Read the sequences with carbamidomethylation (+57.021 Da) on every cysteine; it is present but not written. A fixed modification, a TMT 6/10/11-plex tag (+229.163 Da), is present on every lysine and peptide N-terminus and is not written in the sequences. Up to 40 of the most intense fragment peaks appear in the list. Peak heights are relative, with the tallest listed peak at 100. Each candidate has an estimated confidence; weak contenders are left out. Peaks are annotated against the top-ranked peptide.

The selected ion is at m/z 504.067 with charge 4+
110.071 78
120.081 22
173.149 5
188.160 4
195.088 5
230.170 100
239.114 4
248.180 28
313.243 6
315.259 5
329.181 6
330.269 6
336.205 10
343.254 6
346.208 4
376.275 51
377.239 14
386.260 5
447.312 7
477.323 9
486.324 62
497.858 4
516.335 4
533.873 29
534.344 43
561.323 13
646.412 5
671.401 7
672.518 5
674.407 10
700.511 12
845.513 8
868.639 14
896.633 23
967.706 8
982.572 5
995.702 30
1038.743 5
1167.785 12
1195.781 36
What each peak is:
110.071 → immonium H
120.081 → immonium F
195.088 → internal HG
230.170 → tag ion
315.259 → a1
336.205 → y4 2+
343.254 → b1
376.275 → y1
477.323 → y2
516.335 → y3-H2O
533.873 → b6 2+
534.344 → y3
671.401 → y4
672.518 → a2
700.511 → b2
868.639 → a4
896.633 → b4
967.706 → a5
995.702 → b5
1167.785 → a7
1195.781 → b7
First choice: LKPVVAEFHGTK [high]
Mods: only the fixed ones
Elemental formula: C86[13C]12H160N19[15N]3O22
Calculated monoisotopic mass: 2012.2391 Da
Intensity explained: 72%
Bond coverage: 10 of 11
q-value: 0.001
Protein match: Serotransferrin (TF, Q29443)
Residues: 95-106
Peptide ends: one end was not made by the enzyme

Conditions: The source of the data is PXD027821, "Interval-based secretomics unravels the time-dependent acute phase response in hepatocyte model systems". The biological material was derived from Homo sapiens. Sample conditions: material: secretome (cell culture supernatant). The peptides result from digestion with trypsin. The measurements were made on Q Exactive.